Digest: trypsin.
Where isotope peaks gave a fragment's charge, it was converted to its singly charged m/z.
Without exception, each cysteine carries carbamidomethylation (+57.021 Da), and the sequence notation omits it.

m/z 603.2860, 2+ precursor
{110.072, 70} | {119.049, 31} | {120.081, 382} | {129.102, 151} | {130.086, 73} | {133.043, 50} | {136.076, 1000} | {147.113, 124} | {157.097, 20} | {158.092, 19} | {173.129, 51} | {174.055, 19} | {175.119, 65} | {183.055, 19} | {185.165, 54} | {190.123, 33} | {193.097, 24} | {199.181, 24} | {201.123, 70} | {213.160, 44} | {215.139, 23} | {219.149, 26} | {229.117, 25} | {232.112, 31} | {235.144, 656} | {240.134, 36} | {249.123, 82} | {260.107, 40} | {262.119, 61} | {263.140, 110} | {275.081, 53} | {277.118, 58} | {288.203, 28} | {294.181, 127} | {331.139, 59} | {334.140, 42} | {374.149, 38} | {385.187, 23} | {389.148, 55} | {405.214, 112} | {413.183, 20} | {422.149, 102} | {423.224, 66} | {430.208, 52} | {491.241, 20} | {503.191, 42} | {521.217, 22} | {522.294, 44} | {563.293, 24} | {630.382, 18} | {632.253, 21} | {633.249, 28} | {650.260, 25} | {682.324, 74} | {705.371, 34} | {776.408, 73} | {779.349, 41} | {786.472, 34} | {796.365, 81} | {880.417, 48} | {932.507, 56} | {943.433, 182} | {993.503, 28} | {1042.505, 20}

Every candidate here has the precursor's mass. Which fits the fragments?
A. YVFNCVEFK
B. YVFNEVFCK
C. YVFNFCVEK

YVFNCVEFK, candidate A.

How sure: very high
Annotated peaks:
120.081: immonium F
129.102: y1-H2O
130.086: y1-NH3
133.043: immonium C(cam)
136.076: immonium Y
147.113: y1
201.123: VE-CO internal
229.117: VE internal
232.112: CV-CO internal
235.144: a2
249.123: EF-CO internal
260.107: CV internal
262.119: FN internal
263.140: b2
275.081: NC internal
277.118: EF internal
294.181: y2
374.149: NCV internal
389.148: CVE internal
405.214: y3-H2O
422.149: FNC internal
423.224: y3
503.191: NCVE internal
521.217: VFNC internal
522.294: y4
682.324: y5
796.365: y6
943.433: y7
1042.505: y8